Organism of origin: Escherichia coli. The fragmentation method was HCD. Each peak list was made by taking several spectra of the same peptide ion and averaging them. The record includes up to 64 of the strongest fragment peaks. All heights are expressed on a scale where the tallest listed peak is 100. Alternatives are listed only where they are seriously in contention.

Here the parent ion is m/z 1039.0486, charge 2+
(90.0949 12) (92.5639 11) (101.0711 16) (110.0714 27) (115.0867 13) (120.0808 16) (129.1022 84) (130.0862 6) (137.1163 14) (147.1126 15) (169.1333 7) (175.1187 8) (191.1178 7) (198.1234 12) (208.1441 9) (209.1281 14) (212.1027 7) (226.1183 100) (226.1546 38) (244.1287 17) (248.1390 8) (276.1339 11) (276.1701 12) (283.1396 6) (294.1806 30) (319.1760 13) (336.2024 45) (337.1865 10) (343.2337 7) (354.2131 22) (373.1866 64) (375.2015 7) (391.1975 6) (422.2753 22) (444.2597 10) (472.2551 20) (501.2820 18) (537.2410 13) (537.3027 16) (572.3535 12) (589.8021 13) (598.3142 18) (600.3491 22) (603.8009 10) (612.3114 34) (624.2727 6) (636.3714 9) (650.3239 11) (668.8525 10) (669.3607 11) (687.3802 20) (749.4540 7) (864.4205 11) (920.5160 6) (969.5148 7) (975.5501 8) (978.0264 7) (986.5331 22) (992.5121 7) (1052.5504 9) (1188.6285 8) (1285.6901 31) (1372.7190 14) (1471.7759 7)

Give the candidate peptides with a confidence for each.
KPQFVSPGQM[+57.0215]GNIVDKFK - fairly high; or PKQFVSPGQM[+57.0215]GNIVDKFK - very low

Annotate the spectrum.
mz,ion
147.1126,y1
294.1806,y2
422.2753,y3
537.3027,y4
636.3714,y5
749.4540,y6
920.5160,y8
226.1546,b2
354.2131,b3
501.2820,b4
600.3491,b5
687.3802,b6
969.5148,b9
129.1022,y1-H2O
130.0862,y1-NH3
276.1701,y2-H2O
208.1441,b2-H2O
209.1281,b2-NH3
336.2024,b3-H2O
337.1865,b3-NH3
572.3535,a5
283.1396,internal PGQ
373.1866,internal PQF
375.2015,internal QFV
391.1975,internal DKF
472.2551,internal PQFV
101.0711,imm Q
120.0808,imm F

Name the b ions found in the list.
b2, b3, b4, b5, b6 and b9.